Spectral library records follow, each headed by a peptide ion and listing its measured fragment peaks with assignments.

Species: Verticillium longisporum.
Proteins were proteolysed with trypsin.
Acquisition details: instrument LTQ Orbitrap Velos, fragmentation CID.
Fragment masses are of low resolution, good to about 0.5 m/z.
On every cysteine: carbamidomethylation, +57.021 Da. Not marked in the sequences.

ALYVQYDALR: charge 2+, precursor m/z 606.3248
175.33 | 9 y1
235.19 | 9
263.21 | 8
288.46 | 14 y2
302.80 | 11
348.19 | 26 b3
359.41 | 15 y3
373.55 | 7
395.03 | 8
414.35 | 7
419.31 | 16 a4
442.55 | 7
446.90 | 16
459.78 | 8
474.39 | 21 y4
490.41 | 9
491.67 | 59
514.24 | 88 y8^2
515.17 | 18
532.18 | 8
548.69 | 13
561.06 | 11
562.26 | 9
567.36 | 8
570.23 | 7
571.61 | 11
572.36 | 13
575.35 | 21 b5
577.98 | 23
579.91 | 20
587.83 | 35
588.53 | 80
589.43 | 41
590.94 | 25
594.36 | 30
596.08 | 11
596.91 | 14
597.84 | 34
637.36 | 99 y5
652.31 | 9
653.47 | 8
660.55 | 12
677.02 | 7
716.45 | 8
738.31 | 15 b6
739.35 | 7 b6 iso1
747.47 | 7 y6-18
748.45 | 7
765.49 | 100 y6
773.37 | 7
800.95 | 7
821.28 | 7
822.13 | 7
823.13 | 9
824.36 | 8
852.90 | 14
857.53 | 9
858.63 | 10
864.47 | 86 y7
865.40 | 8 y7 iso1
924.23 | 9
981.46 | 15
1027.58 | 41 y8
1037.46 | 33 b9
Reliability: confident

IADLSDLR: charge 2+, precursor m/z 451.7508
157.15 | 5
185.03 | 13 b2
187.04 | 2
199.17 | 4
227.09 | 6
228.13 | 3
256.05 | 2
288.27 | 26 y2
300.33 | 8 b3
319.23 | 3
342.19 | 3
353.05 | 2
353.97 | 2
369.16 | 1
385.26 | 7
395.20 | 2
396.13 | 1
400.15 | 2
402.33 | 1
403.43 | 8 y3
406.10 | 2
407.16 | 2
409.47 | 8
410.31 | 4
413.17 | 11 b4
420.35 | 2
426.30 | 2
427.17 | 3
429.17 | 2
430.29 | 7
433.41 | 5
434.37 | 4
436.97 | 2
442.12 | 8
442.76 | 15 precursor-18^2
443.47 | 2
472.44 | 2
479.55 | 1
482.13 | 2
484.46 | 3
490.33 | 35 y4
500.43 | 2 b5
531.71 | 2
532.51 | 3
533.42 | 2
534.42 | 2
540.45 | 3
543.82 | 1
547.31 | 2
561.18 | 4
575.35 | 2
597.34 | 3 b6-18
603.36 | 15 y5
615.19 | 13 b6
647.42 | 13
666.50 | 2
676.46 | 32
688.62 | 3
700.63 | 2
716.54 | 3
718.42 | 100 y6
719.48 | 2 y6 iso1
761.49 | 2
789.52 | 13 y7
Reliability: confident

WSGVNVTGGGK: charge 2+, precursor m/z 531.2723
159.15 | 6
183.13 | 4
228.29 | 4
246.17 | 5 a2
257.16 | 14
261.23 | 6 y3
271.10 | 3
274.21 | 14 b2
303.21 | 6 a3
313.05 | 6 b3-18
318.12 | 15 y4
319.09 | 3
400.19 | 10
401.22 | 3
402.21 | 11 a4 or y5-17
412.97 | 14
414.30 | 9
419.37 | 47 y5
420.26 | 3 y5 iso1
430.01 | 12 b4
445.57 | 6
456.79 | 4
458.13 | 11
463.52 | 3
473.02 | 5
474.48 | 7
479.38 | 4
482.20 | 3
496.42 | 3
498.74 | 3
500.13 | 6
503.20 | 4
505.07 | 5
508.71 | 8
509.71 | 4
513.13 | 41
514.13 | 51
516.17 | 5
517.88 | 3
518.49 | 10 y6
519.22 | 5
521.50 | 17
522.31 | 50 precursor-18^2
523.01 | 100
597.07 | 3
598.29 | 5
626.30 | 23 b6-17
632.29 | 35 y7
633.35 | 9 y7 iso1
643.01 | 5
645.20 | 4
646.46 | 6
647.35 | 5
690.27 | 3
710.37 | 3
727.41 | 8 b7-17
731.39 | 8 y8
760.36 | 9
784.16 | 4
788.42 | 76 y9
789.55 | 8 y9 iso1
857.67 | 4
875.54 | 15 y10
876.43 | 3 y10 iso1
Reliability: confident

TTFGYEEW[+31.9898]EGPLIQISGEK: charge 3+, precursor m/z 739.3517
333.28 | 29 y3
350.57 | 8
420.07 | 17
492.29 | 20
492.99 | 34 y9^2
521.37 | 12 y10^2
533.51 | 21 y5
570.40 | 9 b5
577.01 | 13
578.22 | 10
585.81 | 100 y11^2
586.59 | 20
587.29 | 7
588.62 | 14 b9^2
592.16 | 7
608.01 | 13 b10-18^2
639.89 | 8
660.85 | 11
661.72 | 22
673.96 | 8
685.31 | 10
694.64 | 12
695.49 | 12
711.51 | 14
721.15 | 37
722.19 | 43 b12^2
723.08 | 12
727.40 | 31
728.28 | 16
730.21 | 12
769.95 | 11
774.60 | 17 y7
778.35 | 21 b13^2
778.96 | 17
791.73 | 14
798.84 | 10
828.05 | 16
842.36 | 14 b14^2
857.43 | 7
898.75 | 34 b15^2
899.41 | 32
907.19 | 8
933.27 | 12
934.06 | 13 y16^2
934.96 | 7
942.44 | 27 b16^2
943.14 | 9
979.44 | 8
984.45 | 7 y9
985.40 | 8
991.20 | 7
994.71 | 7
998.42 | 13
1007.94 | 10 y17^2
1026.56 | 12 b18-18^2
1027.56 | 11
1034.26 | 18
1035.60 | 9 b18^2
1041.62 | 25 y10
1042.54 | 10 y10 iso1
1046.33 | 90 b8
1047.43 | 33 b8 iso1
1052.85 | 7
1175.28 | 11
Reliability: fairly confident